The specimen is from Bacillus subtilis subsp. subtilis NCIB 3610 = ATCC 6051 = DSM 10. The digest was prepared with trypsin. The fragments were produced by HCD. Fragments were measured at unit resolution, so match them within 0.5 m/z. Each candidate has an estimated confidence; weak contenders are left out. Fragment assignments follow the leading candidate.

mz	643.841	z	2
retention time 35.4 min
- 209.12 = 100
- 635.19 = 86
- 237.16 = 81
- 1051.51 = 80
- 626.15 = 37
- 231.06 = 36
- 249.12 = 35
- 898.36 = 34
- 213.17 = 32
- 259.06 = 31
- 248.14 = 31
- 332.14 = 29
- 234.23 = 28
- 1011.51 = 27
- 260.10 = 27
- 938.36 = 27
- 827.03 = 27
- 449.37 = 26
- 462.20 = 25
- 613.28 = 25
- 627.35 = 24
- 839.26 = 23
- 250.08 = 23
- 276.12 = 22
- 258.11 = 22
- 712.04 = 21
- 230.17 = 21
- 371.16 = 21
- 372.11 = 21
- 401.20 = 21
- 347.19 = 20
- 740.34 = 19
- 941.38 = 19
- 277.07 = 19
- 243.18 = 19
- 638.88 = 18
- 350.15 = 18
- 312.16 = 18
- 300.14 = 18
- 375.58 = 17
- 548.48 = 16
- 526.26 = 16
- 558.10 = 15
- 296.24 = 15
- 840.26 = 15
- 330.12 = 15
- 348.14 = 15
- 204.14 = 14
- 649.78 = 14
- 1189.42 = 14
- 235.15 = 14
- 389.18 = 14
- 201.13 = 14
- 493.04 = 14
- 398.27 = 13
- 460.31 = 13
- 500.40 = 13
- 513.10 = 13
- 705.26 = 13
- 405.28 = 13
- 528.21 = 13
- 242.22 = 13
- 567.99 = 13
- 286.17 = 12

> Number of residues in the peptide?
The peptide is 11 residues long.

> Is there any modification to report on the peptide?
The answer is no.

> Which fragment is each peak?
mz,ion
260.10,y2 +LK
526.26,y4 +HE
613.28,y5 +S
898.36,y8 +ADV
1011.51,y9 +I
276.12,b2 +QF
460.31,b4 +IA
258.11,b2-H2O
259.06,b2-NH3
558.10,b5-NH3
248.14,a2
371.16,b3-H2O or y3-H2O
389.18,y3 or b3
635.19,parent-H2O²⁺

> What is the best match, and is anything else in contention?
QFIADVSHELK
Posterior probability: 0.99

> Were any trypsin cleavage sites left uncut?
No missed sites.

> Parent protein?
Sensor histidine kinase YclK (yclK, P94414), residues 250 to 260.

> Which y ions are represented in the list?
y2, y4, y5, y8 and y9.

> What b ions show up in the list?
b2 and b4.